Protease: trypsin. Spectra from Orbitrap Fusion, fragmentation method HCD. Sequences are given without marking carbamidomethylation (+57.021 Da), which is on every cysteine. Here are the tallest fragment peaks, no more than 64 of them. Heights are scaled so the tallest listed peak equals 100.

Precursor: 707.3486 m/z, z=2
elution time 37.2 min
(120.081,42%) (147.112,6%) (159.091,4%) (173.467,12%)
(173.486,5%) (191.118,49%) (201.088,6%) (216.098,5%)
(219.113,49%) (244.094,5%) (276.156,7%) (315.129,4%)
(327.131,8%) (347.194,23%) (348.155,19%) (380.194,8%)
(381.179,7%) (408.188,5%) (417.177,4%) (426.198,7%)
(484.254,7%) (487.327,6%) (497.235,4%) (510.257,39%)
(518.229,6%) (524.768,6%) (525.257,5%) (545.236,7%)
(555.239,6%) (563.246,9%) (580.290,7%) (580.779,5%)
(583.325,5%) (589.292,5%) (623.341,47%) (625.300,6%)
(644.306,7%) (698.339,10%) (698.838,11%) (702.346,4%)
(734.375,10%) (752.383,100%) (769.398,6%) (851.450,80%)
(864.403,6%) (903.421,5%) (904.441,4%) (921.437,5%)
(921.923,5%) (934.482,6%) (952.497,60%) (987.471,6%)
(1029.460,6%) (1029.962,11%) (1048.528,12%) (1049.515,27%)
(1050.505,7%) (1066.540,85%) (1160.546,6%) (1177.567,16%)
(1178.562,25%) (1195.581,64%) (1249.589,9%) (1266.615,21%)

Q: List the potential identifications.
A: FAENTVELYAEK
Match confidence: firm, 99%

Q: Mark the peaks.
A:
120.081,F immonium
147.112,y1
191.118,a2
201.088,int(AE)
216.098,int(NT)
219.113,b2
244.094,int(EN)
276.156,y2
315.129,int(AEN)
347.194,y3
348.155,b3
510.257,y4
524.768,y9-18^2
525.257,y9-17^2
545.236,b5-18
563.246,b5
589.292,y10-18^2
623.341,y5
625.300,y11-17^2
644.306,b6-18
698.339,precursor-18^2
698.838,precursor-17^2
734.375,y6-18
752.383,y6
851.450,y7
904.441,b8
934.482,y8-18
952.497,y8
1048.528,y9-18
1049.515,y9-17
1066.540,y9
1177.567,y10-18
1178.562,y10-17
1195.581,y10
1266.615,y11

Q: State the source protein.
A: 40S ribosomal protein S3 (rps3, B6K7U2), residues 80 to 91.